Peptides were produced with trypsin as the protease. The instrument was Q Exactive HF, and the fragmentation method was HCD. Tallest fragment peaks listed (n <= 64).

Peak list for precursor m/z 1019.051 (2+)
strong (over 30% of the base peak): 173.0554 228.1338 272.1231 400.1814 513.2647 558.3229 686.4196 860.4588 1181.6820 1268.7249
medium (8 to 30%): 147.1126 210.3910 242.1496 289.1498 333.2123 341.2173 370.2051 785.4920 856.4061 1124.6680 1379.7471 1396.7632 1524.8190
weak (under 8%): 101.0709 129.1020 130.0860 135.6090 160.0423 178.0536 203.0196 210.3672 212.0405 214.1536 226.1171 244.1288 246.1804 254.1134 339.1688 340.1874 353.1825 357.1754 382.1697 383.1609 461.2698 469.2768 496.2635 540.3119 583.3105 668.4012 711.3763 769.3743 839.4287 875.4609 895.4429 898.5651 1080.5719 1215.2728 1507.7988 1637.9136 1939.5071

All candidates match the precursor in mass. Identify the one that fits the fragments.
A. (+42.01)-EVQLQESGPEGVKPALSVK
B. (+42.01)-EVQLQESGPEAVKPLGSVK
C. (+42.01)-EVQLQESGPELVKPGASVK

(+42.01)-EVQLQESGPELVKPGASVK, option C.

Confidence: 0.99
Ions assigned: 558.3229 -> y(6), 686.4196 -> y(7), 1268.7249 -> y(13), 228.1338 -> internal-VQ, 1181.6820 -> y(12), 1124.6680 -> y(11), 370.2051 -> internal-QLQ, 333.2123 -> y(3), 1379.7471 -> y(14)-H2O, 242.1496 -> internal-QL, 147.1126 -> y(1), 785.4920 -> y(8), 341.2173 -> internal-VQL, 856.4061 -> b(7), 1507.7988 -> y(15)-H2O, 129.1020 -> y(1)-H2O, 898.5651 -> y(9), 540.3119 -> y(6)-H2O, 101.0709 -> imm Q, 130.0860 -> y(1)-NH3, 668.4012 -> y(7)-H2O, 461.2698 -> y(5), 226.1171 -> internal-PGA, 769.3743 -> b(6), 469.2768 -> internal-VQLQ, 246.1804 -> y(2), 214.1536 -> internal-QL-CO, 340.1874 -> internal-PEL, 875.4609 -> y(17)-NH3^2